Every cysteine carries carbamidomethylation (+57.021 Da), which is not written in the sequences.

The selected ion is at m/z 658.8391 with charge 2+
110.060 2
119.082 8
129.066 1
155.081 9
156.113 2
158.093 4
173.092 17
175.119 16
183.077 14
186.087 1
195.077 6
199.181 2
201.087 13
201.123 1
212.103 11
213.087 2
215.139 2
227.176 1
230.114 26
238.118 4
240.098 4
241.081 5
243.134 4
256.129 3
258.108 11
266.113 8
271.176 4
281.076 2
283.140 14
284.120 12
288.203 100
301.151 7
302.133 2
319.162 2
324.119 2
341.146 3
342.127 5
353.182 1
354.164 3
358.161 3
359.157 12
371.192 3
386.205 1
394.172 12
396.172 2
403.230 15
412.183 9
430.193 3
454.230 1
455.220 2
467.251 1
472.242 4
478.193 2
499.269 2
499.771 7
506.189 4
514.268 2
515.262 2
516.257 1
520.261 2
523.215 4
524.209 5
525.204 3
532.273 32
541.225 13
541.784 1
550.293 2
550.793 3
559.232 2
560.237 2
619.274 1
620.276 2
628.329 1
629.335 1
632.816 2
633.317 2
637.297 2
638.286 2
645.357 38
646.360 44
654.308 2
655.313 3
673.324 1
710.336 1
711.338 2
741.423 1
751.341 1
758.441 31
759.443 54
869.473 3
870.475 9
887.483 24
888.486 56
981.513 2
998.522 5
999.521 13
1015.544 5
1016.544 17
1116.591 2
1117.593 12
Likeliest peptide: EATQELIEDLR (99%)
Calculated mass: 1315.6620 Da | Mass error: +1.3 ppm | Observed mass: 1315.664 Da
Interpreted peaks:
y1-NH3 158.093
a2 173.092
y1 175.119
b2-H2O 183.077
internal-LI-CO 199.181
b2 201.087
internal-TQ-H2O 212.103
internal-EL-CO 215.139
internal-LI 227.176
internal-TQ 230.114
internal-QE-H2O 240.098
internal-EL 243.134
internal-QE 258.108
y2-NH3 271.176
internal-ATQ-H2O 283.140
b3-H2O 284.120
y2 288.203
internal-ATQ 301.151
b3 302.133
internal-TQE-H2O 341.146
internal-QEL-H2O 353.182
internal-IED 358.161
internal-TQE 359.157
internal-QEL 371.192
y3-NH3 386.205
y3 403.230
b4-H2O 412.183
b4 430.193
internal-TQEL 472.242
y8-H2O++ 499.269
y4 532.273
b5-H2O 541.225
b5 559.232
y5-NH3 628.329
y5 645.357
b6-H2O 654.308
y6 758.441
y7-H2O 869.473
y7 887.483
y8-NH3 998.522
y8 1015.544
y9 1116.591

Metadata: Sampled organism(s): Homo sapiens. The protease here was trypsin. The spectra were recorded with HCD fragmentation.